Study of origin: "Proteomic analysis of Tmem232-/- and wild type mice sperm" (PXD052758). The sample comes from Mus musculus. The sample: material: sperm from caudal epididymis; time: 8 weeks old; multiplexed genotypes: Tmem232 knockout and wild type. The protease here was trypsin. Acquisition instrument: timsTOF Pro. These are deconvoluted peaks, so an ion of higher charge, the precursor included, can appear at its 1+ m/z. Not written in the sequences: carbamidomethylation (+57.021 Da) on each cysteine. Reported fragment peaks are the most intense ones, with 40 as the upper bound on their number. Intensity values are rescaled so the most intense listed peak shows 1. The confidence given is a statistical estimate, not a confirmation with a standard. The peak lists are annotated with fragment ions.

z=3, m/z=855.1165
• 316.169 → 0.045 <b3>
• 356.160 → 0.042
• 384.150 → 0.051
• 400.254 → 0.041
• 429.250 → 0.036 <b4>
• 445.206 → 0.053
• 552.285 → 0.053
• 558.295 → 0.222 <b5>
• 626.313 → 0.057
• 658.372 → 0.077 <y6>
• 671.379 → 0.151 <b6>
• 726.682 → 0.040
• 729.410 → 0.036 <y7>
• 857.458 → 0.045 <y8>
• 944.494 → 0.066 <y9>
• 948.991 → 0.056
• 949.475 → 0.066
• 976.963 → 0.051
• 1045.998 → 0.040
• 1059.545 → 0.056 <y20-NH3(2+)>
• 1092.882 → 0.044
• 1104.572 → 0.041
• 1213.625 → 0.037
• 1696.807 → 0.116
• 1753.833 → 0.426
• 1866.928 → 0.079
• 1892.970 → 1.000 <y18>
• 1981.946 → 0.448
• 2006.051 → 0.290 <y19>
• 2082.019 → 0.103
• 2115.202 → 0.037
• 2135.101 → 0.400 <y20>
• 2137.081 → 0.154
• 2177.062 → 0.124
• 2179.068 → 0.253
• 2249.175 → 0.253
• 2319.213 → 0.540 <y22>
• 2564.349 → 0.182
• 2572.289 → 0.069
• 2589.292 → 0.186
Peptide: LMAIEIPTQADHSVISQAPVDVTK
Posterior probability: 0.90
Close rivals: n/a
Molecular formula: C112H187N29O37S | Monoisotopic mass: 2562.3363 Da | Intensity explained: 49% | Measured neutral mass: 2562.328 Da